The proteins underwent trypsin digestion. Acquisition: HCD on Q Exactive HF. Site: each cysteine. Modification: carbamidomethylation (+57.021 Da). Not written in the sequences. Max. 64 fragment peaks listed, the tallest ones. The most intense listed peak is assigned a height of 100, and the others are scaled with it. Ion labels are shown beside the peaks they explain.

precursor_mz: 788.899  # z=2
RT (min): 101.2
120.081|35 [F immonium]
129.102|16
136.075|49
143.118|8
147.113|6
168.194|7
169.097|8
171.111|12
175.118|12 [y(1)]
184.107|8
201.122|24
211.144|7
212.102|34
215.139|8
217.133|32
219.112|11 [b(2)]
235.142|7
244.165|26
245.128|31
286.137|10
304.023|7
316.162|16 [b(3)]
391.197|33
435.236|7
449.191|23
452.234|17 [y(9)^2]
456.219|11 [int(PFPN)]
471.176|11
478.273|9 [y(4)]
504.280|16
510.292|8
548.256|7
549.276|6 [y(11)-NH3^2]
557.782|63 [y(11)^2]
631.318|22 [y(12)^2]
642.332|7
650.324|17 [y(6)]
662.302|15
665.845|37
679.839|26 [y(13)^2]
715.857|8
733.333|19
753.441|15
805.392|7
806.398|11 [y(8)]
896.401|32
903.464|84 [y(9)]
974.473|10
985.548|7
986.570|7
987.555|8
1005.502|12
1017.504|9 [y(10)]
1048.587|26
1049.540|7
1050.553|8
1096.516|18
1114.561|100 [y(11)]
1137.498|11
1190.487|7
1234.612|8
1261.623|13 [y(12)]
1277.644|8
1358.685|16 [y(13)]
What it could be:
* FAPFPNPGVGDFVGR [confident]
Modified residues: none
Calculated mass: 1575.7834 Da
Share of listed intensity explained: 41%
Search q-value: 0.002